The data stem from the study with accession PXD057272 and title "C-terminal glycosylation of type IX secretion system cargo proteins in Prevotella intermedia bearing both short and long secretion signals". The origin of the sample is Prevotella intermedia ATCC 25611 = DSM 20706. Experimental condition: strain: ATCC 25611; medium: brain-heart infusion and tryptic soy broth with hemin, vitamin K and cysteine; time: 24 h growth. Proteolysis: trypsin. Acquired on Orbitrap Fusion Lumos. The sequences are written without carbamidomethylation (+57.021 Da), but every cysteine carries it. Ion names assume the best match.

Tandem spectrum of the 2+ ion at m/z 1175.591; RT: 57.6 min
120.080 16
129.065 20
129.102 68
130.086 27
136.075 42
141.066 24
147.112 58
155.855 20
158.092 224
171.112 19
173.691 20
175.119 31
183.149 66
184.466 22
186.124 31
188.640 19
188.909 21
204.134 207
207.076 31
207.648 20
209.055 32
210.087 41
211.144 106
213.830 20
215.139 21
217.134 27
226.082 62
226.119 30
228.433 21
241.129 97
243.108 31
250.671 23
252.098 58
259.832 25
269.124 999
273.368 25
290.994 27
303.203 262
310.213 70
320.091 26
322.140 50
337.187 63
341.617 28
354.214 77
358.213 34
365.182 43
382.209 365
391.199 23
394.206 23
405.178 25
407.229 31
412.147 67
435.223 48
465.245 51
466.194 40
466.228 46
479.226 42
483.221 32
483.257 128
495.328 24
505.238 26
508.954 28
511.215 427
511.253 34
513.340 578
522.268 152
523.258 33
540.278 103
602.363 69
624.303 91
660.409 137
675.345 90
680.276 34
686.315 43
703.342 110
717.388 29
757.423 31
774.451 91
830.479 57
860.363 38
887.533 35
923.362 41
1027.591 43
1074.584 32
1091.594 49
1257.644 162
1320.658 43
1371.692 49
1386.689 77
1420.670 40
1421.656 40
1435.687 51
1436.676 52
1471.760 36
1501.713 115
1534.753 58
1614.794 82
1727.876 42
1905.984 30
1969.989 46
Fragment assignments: 147.112 is y1, 204.134 is y2, 303.203 is y3, 513.340 is y5, 660.409 is y6, 774.451 is y7, 887.533 is y8, 1091.594 is y10, 1320.658 is y12, 1435.687 is y13, 1534.753 is y14, 141.066 is b1, 269.124 is b2, 382.209 is b3, 483.257 is b4, 540.278 is b5, 703.342 is b6, 129.102 is y1-H2O, 130.086 is y1-NH3, 186.124 is y2-H2O, 757.423 is y7-NH3, 1027.591 is y10-CH4SO, 1371.692 is y13-CH4SO, 252.098 is b2-NH3, 365.182 is b3-NH3, 465.245 is b4-H2O, 466.228 is b4-NH3, 522.268 is b5-H2O, 686.315 is b6-NH3, 241.129 is a2, 354.214 is a3, 675.345 is a6, 183.149 is int(PI-CO), 211.144 is int(PI), 215.139 is int(IT), 310.213 is int(PIV), 320.091 is int(DGM[Oxidation]), 322.140 is int(TGY), 358.213 is int(FPI), 435.223 is int(ITGY), 120.080 is imm F, 136.075 is imm Y
Rank 1: [Delta:H(2)C(2)]-NQITGYLVDNDGM[Oxidation]INFPIVGK - 85%
Monoisotopic mass: 2349.1675 Da | Share of listed intensity explained: 62% | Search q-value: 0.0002 | Measured neutral mass: 2349.167 Da | Order not shown by the fragments: N10-D11, G12-M13, P17-I18